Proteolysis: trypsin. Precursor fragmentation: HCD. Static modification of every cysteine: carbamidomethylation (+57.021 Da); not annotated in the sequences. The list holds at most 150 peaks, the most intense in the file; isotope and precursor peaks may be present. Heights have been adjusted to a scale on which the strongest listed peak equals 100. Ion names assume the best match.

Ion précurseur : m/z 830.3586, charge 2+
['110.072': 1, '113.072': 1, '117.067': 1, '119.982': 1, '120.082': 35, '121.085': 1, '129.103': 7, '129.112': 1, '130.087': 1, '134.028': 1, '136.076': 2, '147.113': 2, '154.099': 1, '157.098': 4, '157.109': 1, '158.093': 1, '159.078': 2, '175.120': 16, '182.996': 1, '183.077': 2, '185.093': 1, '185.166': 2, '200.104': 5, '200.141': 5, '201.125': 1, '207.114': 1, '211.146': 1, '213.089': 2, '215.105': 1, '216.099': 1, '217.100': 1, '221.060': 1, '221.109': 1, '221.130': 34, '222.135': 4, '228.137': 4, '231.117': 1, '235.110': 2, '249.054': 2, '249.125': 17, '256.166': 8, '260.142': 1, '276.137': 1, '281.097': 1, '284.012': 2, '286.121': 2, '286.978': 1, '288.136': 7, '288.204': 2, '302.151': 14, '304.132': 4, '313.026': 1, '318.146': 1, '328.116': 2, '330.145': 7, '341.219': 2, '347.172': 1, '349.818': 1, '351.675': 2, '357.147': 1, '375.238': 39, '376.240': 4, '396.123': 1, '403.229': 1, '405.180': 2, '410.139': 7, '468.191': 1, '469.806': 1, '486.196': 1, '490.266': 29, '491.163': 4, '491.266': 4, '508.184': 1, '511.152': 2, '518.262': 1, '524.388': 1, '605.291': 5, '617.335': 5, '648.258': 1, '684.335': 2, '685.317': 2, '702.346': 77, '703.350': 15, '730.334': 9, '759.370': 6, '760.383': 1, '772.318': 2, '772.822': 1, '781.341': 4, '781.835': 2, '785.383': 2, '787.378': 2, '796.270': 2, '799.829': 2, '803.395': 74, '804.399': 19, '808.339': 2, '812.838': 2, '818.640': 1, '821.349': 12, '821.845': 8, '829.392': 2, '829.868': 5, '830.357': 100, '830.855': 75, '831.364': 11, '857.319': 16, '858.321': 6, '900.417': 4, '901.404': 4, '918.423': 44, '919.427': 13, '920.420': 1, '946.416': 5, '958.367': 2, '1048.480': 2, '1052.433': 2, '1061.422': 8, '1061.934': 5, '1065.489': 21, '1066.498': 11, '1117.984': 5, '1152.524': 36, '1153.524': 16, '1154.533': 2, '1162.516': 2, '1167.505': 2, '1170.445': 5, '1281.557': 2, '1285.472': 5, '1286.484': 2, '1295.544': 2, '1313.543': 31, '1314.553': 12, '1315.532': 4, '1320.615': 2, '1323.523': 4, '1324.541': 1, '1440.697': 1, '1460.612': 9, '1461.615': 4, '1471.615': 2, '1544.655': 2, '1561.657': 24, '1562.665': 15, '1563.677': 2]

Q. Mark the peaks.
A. y1 = 175.12, y2 = 288.20, y3 = 375.24, y4 = 490.27, y5 = 605.29, y6 = 702.35, y7 = 803.40, y8 = 918.42, y9 = 1065.49, y10 = 1152.52, b4 = 508.18, b7 = 857.32, b8 = 958.37, b10 = 1170.45, b11 = 1285.47, y1-18 = 157.11, y1-17 = 158.09, y6-18 = 684.34, y6-17 = 685.32, y7-18 = 785.38, y8-18 = 900.42, y8-17 = 901.40, b2-18 = 183.08, b3-18 = 330.15, precursor-18^2+ = 821.35, precursor^2+ = 830.36, int. PD-28 = 185.09, int. SI = 201.13, int. SF-28 = 207.11, int. PD = 213.09, int. SF-18 = 217.10, int. TF-28 = 221.13, int. TF-18 = 231.12, int. SF = 235.11, int. TF = 249.13, int. PDD = 328.12, imm F = 120.08, imm F 13C = 121.09, int. TF-28 13C = 222.14, y3 13C = 376.24, y4 13C = 491.27, y6 13C = 703.35, y7 13C = 804.40, precursor-18^2+ 13C = 821.85, precursor^2+ 13C = 830.86, b7 13C = 858.32, y8 13C = 919.43, y9 13C = 1066.50, y10 13C = 1153.52, y10 13C2 = 1154.53, b11 13C = 1286.48

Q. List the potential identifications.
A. [Acetyl]-GTFCSFDTPDDSIR
Match probability: 0.99

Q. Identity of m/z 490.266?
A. That's y4 at m/z 490.266, in other words the last 4 residues (DSIR), charge 1+.